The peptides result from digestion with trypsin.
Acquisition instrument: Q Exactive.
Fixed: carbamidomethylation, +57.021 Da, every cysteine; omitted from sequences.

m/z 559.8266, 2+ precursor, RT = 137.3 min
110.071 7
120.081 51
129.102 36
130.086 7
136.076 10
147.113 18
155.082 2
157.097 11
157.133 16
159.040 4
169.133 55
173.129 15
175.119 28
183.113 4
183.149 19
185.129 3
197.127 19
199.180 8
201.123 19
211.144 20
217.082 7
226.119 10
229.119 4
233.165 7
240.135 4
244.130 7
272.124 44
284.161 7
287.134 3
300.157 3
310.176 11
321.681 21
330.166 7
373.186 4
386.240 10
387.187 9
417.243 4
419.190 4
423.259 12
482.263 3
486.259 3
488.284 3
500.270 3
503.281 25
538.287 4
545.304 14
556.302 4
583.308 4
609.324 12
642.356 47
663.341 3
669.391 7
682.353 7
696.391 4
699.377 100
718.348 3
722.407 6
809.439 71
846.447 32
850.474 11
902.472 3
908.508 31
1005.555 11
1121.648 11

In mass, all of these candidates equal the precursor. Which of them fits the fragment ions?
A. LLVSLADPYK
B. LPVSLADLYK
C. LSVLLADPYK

Answer B: LPVSLADLYK. The number of matched b and y ions is 4 for A, 12 for B and 5 for C.

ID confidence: 0.99
Matched peaks: 147.113 y1; 310.176 y2; 423.259 y3; 538.287 y4; 609.324 y5; 722.407 y6; 809.439 y7; 908.508 y8; 1005.555 y9; 503.281 y9++; 211.144 b2; 696.391 b7; 129.102 y1-H2O; 130.086 y1-NH3; 183.149 a2; 284.161 int PVS; 300.157 int LAD; 387.187 int SLAD; 583.308 int PVSLAD; 136.076 immonium Y